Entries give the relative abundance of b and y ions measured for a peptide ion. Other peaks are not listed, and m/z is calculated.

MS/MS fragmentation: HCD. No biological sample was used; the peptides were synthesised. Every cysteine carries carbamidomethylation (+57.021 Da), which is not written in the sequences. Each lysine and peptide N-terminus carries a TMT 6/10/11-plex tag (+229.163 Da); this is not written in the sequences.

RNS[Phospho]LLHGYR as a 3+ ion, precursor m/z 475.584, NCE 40
175.119 : 0.70 [y1]
193.639 : 0.40 [b1 2+]
250.661 : 0.31 [b2 2+]
266.635 : 0.67 [y4 2+]
323.177 : 0.04 [y5 2+]
334.160 : 0.07 [b3 2+]
338.182 : 0.08 [y2]
386.271 : 0.08 [b1]
395.204 : 0.89 [y3]
447.244 : 0.05 [b5 2+]
500.314 : 0.06 [b2]
532.263 : 1.00 [y4]
645.347 : 0.42 [y5]
758.431 : 0.17 [y6]

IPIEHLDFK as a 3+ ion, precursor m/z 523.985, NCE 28
343.254 : 0.10 [b1]
376.231 : 0.01 [y4 2+]
376.276 : 0.10 [y1]
410.250 : 1.00 [b5 2+]
444.761 : 0.21 [y5 2+]
466.792 : 0.31 [b6 2+]
509.282 : 0.03 [y6 2+]
523.344 : 0.33 [y2]
553.391 : 0.08 [b3]
597.840 : 0.03 [b8 2+]
614.350 : 0.08 [y8 2+]
638.371 : 0.56 [y3]
682.434 : 0.37 [b4]
751.455 : 0.24 [y4]
819.493 : 0.05 [b5]
888.514 : 0.02 [y5]

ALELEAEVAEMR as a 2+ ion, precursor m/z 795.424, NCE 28
175.119 : 0.35 [y1]
301.207 : 0.46 [b1]
306.159 : 1.00 [y2]
414.291 : 0.22 [b2]
506.239 : 0.07 [y4]
543.334 : 0.51 [b3]
605.308 : 0.38 [y5]
656.418 : 0.26 [b4]
734.350 : 0.08 [y6]
785.461 : 0.48 [b5]
805.387 : 0.33 [y7]
856.498 : 0.15 [b6]
934.430 : 0.19 [y8]
985.540 : 0.57 [b7]
1047.514 : 0.36 [y9]
1084.609 : 0.25 [b8]
1155.646 : 0.22 [b9]
1176.557 : 0.36 [y10]
1284.688 : 0.55 [b10]
1289.641 : 0.42 [y11]
1415.729 : 0.10 [b11]

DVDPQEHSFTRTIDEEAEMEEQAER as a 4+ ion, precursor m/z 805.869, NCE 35
175.119 : 0.31 [y1]
304.162 : 0.03 [y2]
345.197 : 0.20 [b1]
375.199 : 0.03 [y3]
444.266 : 0.09 [b2]
503.257 : 0.08 [y4]
559.292 : 1.00 [b3]
569.272 : 0.02 [b8 2+]
624.309 : 0.03 [b14 3+]
632.300 : 0.11 [y5]
656.345 : 0.03 [b4]
710.338 : 0.05 [b16 3+]
734.017 : 0.02 [b17 3+]
761.342 : 0.13 [y6]
777.031 : 0.02 [b18 3+]
784.404 : 0.13 [b5]
888.061 : 0.05 [y22 3+]
892.383 : 0.12 [y7]
913.446 : 0.08 [b6]
935.960 : 0.06 [b14 2+]
968.931 : 0.03 [y16 2+]
1021.425 : 0.06 [y8]
1042.465 : 0.04 [y17 2+]
1065.003 : 0.04 [b16 2+]
1085.981 : 0.12 [y18 2+]
1092.463 : 0.06 [y9]
1100.521 : 0.02 [b17 2+]
1154.511 : 0.06 [y19 2+]
1165.043 : 0.02 [b18 2+]
1219.032 : 0.02 [y20 2+]
1350.548 : 0.04 [y11]